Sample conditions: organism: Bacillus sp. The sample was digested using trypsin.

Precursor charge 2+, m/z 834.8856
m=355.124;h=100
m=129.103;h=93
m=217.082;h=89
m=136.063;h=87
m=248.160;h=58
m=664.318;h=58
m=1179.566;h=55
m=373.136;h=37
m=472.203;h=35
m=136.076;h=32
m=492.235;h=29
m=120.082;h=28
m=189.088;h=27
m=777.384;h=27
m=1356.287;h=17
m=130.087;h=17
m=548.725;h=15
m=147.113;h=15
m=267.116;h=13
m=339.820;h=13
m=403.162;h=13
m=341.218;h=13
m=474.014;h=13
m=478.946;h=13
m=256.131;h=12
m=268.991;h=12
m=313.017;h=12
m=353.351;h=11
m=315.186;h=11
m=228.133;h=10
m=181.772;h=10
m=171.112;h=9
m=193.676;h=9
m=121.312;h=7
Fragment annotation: 147.113 y1 +K | 248.160 y2 +T | 492.235 y4 +ED | 664.318 y6 +TA | 777.384 y7 +L | 1179.566 y10 +LC(cam)E | 217.082 b2 +DT | 129.103 y1-H2O | 130.087 y1-NH3 | 373.136 b4-H2O | 472.203 b5-H2O | 189.088 a2 | 403.162 internal LC(cam)E
Candidate: DTSSVLC(cam)ELTAEDTK
How sure: secure
PTMs: carbamidomethylation on C7; Molecular formula: C67H113N17O30S; Precursor mass error: +0.4 ppm; Share of listed intensity explained: 55%; Bonds covered: 7 of 14